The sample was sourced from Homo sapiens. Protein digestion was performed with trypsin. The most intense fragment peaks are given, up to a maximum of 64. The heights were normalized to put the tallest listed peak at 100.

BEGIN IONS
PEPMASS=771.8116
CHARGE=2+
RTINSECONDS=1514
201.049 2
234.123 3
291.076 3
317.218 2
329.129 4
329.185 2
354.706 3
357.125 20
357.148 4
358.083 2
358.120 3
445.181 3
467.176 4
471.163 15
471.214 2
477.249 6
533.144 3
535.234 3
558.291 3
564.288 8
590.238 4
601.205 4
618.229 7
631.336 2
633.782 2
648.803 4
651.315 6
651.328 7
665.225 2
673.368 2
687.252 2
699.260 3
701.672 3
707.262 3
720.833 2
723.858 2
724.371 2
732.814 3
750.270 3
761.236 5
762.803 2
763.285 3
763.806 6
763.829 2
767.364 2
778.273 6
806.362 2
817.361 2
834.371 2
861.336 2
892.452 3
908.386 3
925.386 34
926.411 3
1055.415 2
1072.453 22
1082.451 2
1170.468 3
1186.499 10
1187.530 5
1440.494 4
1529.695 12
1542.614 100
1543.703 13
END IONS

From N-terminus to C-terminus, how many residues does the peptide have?
Residues: 12.

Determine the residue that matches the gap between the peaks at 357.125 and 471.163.
For a gap of 114.038, the match is asparagine (N), with residue mass 114.043.

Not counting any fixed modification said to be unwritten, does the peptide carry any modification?
Yes, modified as follows: phosphorylation on Y2, carbamidomethylation on C5 and carbamidomethylation on C9.

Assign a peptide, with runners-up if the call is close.
LY(ph)NFC(cam)NSSC(cam)VAK (99%)

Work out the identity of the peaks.
| m/z | ion |
|---|---|
| 317.218 | y3 |
| 329.129 | a2 |
| 357.125 | b2 |
| 471.163 | b3 |
| 477.249 | y4 |
| 564.288 | y5 |
| 590.238 | a4 |
| 601.205 | b4-17 |
| 618.229 | b4 |
| 651.315 | y6 |
| 750.270 | a5 |
| 761.236 | b5-17 |
| 762.803 | precursor-18^2 |
| 763.285 | precursor-17^2 |
| 778.273 | b5 |
| 925.386 | y8 |
| 1055.415 | y9-17 |
| 1072.453 | y9 |
| 1186.499 | y10 |
| 1542.614 | precursor |

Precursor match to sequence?
theoretical_mz=771.8095; error=+2.8 ppm.

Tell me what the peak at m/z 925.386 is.
m/z 925.386 represents y8, namely the last 8 residues (CNSSCVAK), charge 1+.

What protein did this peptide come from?
Zinc finger MYM-type protein 2 (ZMYM2, Q9UBW7), residues 604 to 615.